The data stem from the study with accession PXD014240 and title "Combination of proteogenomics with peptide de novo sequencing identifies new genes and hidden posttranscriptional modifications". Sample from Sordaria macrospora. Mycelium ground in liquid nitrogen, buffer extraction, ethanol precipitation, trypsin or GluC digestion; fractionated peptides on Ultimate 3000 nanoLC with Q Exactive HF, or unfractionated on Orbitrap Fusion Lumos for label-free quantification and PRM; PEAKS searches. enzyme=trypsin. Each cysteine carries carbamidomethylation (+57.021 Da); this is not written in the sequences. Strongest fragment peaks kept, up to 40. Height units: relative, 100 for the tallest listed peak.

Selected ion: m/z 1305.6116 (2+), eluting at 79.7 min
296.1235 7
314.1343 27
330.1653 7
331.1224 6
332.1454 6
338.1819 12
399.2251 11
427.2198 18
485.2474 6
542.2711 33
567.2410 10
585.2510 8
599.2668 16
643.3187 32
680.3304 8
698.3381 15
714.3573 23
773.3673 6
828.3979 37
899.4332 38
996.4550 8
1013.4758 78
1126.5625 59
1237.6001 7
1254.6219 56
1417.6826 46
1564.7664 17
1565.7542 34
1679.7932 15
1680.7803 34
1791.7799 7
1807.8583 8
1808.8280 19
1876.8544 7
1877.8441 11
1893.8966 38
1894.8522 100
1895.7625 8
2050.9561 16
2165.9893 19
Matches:
1. ETTIDGVSQDFYQLNANATGFYR (confidence 0.99)
Modifications: none
Precursor error: +2.0 ppm
Bonds covered: 18 of 22
Protein match: Leukotriene A-4 hydrolase homolog (SMACR_09169, A0A8S9A0X3)
Residues the ladder does not order: E1-T3, G6-V7, Y22-R23
Ion assignments: 338.1819 -> y2 | 485.2474 -> y3 | 542.2711 -> y4 | 643.3187 -> y5 | 714.3573 -> y6 | 828.3979 -> y7 | 899.4332 -> y8 | 1013.4758 -> y9 | 1126.5625 -> y10 | 1254.6219 -> y11 | 1417.6826 -> y12 | 1564.7664 -> y13 | 1679.7932 -> y14 | 1807.8583 -> y15 | 1894.8522 -> y16 | 2050.9561 -> y18 | 2165.9893 -> y19 | 332.1454 -> b3 | 996.4550 -> y9-NH3 | 1237.6001 -> y11-NH3 | 1876.8544 -> y16-H2O | 1877.8441 -> y16-NH3 | 314.1343 -> b3-H2O | 427.2198 -> b4-H2O | 599.2668 -> b6-H2O | 698.3381 -> b7-H2O | 330.1653 -> internal-TID | 331.1224 -> internal-SQD